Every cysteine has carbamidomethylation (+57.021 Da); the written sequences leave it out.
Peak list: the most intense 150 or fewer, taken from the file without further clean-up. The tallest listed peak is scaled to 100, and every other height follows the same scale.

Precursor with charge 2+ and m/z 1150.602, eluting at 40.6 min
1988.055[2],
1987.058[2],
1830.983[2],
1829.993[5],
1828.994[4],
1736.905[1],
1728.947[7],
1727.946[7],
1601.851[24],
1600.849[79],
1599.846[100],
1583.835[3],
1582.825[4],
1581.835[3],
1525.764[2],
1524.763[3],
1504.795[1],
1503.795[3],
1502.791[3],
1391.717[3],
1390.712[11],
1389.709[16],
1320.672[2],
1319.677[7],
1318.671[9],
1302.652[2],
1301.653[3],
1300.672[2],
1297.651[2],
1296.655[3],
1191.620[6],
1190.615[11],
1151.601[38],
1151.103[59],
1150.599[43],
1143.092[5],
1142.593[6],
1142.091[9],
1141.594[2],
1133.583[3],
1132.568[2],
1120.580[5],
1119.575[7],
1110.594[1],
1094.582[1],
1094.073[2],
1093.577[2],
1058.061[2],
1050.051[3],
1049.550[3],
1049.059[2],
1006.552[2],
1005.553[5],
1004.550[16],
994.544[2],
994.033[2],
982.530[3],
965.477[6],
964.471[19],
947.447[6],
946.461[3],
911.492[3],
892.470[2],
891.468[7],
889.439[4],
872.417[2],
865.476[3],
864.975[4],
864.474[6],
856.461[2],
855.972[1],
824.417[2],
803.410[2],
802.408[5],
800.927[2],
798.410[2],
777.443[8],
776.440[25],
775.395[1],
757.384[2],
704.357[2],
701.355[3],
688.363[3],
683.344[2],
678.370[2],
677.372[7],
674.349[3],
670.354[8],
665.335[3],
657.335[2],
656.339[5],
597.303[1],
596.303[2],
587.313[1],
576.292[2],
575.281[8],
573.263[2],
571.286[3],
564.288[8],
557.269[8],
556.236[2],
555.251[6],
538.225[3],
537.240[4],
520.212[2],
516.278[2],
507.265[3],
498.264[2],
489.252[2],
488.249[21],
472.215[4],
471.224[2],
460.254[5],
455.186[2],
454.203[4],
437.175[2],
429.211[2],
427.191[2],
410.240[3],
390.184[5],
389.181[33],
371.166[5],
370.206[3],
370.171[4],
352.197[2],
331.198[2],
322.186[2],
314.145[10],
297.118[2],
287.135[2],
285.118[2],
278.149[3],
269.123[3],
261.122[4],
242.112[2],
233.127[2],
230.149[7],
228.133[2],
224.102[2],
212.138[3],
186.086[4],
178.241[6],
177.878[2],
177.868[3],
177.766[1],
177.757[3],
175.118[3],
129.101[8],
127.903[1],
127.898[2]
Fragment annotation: 175.118 is y_1 +R; 322.186 is y_2 +F; 507.265 is y_4 +GQ; 564.288 is y_5 +G; 677.372 is y_6 +L; 776.440 is y_7 +V; 891.468 is y_8 +D; 1004.550 is y_9 +I; 1119.575 is y_10 +D; 1190.615 is y_11 +A; 1318.671 is y_12 +Q; 1389.709 is y_13 +A; 1502.791 is y_14 +I; 1599.846 is y_15 +P; 1727.946 is y_16 +K; 864.474 is y_16^2; 1828.994 is y_17 +T; 1987.058 is y_19 +GT; 994.033 is y_19^2; 1058.061 is y_20^2 +Q; 1093.577 is y_21^2 +A; 186.086 is b_2 +NA; 314.145 is b_3 +Q; 371.166 is b_4 +G; 472.215 is b_5 +T; 573.263 is b_6 +T; 701.355 is b_7 +K; 798.410 is b_8 +P; 911.492 is b_9 +I; 982.530 is b_10 +A; 1110.594 is b_11 +Q; 1296.655 is b_13 +AD; 1524.763 is b_15 +ID; 1736.905 is b_17 +VL; 489.252 is y_4-H2O; 1300.672 is y_12-H2O; 1301.653 is y_12-NH3; 1581.835 is y_15-H2O; 1582.825 is y_15-NH3; 1049.059 is y_20-H2O^2; 1049.550 is y_20-NH3^2; 297.118 is b_3-NH3; 454.203 is b_5-H2O; 455.186 is b_5-NH3; 555.251 is b_6-H2O; 556.236 is b_6-NH3; 683.344 is b_7-H2O; 1141.594 is p-H2O^2; 1142.091 is p-NH3^2; 1150.599 is p^2; 212.138 is int(TK-H2O); 228.133 is int(LGG); 230.149 is int(TK); 269.123 is int(QGT-H2O); 287.135 is int(QGT); 331.198 is int(TTK); 410.240 is int(PIAQ); 596.303 is int(PIAQAD); 597.303 is int(PIAQAD) isotope; 678.370 is y_6 isotope; 777.443 is y_7 isotope; 864.975 is y_16^2 isotope; 865.476 is y_16^2 2nd isotope; 892.470 is y_8 isotope; 994.544 is y_19^2 isotope; 1005.553 is y_9 isotope; 1006.552 is y_9 2nd isotope; 1050.051 is y_20-NH3^2 isotope; 1094.073 is y_21^2 isotope; 1094.582 is y_21^2 2nd isotope; 1120.580 is y_10 isotope; 1142.593 is p-NH3^2 isotope; 1143.092 is p-NH3^2 2nd isotope; 1151.103 is p^2 isotope; 1151.601 is p^2 2nd isotope; 1191.620 is y_11 isotope; 1297.651 is b_13 isotope; 1302.652 is y_12-NH3 isotope; 1319.677 is y_12 isotope; 1320.672 is y_12 2nd isotope; 1390.712 is y_13 isotope; 1391.717 is y_13 2nd isotope; 1503.795 is y_14 isotope; 1504.795 is y_14 2nd isotope; 1525.764 is b_15 isotope; 1583.835 is y_15-NH3 isotope; 1600.849 is y_15 isotope; 1601.851 is y_15 2nd isotope; 1728.947 is y_16 isotope; 1829.993 is y_17 isotope; 1830.983 is y_17 2nd isotope; 1988.055 is y_19 isotope
Possible peptides:
1. NAQGTTKPIAQADIDVLGGQFR	99%
Modifications: none; Intensity explained: 74%; Bond coverage: 20 of 21; Precursor neutral mass: 2299.189 Da; Residues whose order the peaks leave open: G19-Q20

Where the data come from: Organism: Prevotella intermedia ATCC 25611 = DSM 20706. Recorded for this sample: strain: ATCC 25611; medium: brain-heart infusion and tryptic soy broth with hemin, vitamin K and cysteine; time: 24 h growth. The proteins had been digested by trypsin. Setup: Orbitrap Fusion Lumos, HCD.